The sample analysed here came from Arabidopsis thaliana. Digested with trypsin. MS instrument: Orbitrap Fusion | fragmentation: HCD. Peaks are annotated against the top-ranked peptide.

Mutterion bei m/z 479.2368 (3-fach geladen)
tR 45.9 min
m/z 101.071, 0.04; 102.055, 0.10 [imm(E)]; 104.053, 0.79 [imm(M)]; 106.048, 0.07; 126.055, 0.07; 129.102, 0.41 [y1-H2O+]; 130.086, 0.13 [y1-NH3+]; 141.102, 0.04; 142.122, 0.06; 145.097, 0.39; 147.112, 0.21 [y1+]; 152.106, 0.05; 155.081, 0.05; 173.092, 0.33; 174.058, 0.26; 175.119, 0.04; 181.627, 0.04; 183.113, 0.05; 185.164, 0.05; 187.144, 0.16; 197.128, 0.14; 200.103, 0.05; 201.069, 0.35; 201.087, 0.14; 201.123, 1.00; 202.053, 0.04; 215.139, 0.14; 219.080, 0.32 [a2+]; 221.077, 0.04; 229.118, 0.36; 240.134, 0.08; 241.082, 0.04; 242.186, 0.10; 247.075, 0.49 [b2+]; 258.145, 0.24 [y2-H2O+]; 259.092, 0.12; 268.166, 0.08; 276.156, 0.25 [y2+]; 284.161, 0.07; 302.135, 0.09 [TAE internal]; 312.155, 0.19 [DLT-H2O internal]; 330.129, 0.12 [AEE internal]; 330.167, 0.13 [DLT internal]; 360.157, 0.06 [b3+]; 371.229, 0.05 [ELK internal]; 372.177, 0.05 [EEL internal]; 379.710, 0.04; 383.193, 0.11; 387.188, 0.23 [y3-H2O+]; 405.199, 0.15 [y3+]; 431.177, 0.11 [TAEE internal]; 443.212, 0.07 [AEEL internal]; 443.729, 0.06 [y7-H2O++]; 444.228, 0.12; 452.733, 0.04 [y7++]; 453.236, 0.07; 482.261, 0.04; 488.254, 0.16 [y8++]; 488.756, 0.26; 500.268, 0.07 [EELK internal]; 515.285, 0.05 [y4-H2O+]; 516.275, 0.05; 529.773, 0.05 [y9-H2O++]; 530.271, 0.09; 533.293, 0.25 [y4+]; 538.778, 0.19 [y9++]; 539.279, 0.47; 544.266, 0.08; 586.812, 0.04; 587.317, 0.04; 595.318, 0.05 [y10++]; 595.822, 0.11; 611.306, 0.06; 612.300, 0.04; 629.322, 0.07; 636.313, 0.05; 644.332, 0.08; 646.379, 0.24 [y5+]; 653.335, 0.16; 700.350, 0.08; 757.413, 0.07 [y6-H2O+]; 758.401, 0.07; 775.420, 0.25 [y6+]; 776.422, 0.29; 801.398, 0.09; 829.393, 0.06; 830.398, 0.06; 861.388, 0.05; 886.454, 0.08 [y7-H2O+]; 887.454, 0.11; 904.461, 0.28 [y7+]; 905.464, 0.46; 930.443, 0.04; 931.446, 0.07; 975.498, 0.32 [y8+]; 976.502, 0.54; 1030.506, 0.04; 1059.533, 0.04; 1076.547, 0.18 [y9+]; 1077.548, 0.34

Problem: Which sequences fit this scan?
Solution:
1. MDLTAEELKEEK, 99%

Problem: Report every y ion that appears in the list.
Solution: y1, y2, y3, y4, y5, y6, y7, y8, y9 and y10.

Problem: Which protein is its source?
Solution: Malate dehydrogenase 1, cytoplasmic (MDH1, P93819), residues 313 to 324 (shared; other genes: 7).

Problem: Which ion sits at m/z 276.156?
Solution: Assignment for m/z 276.156: y2+, i.e. the last 2 residues (EK), charge 1+.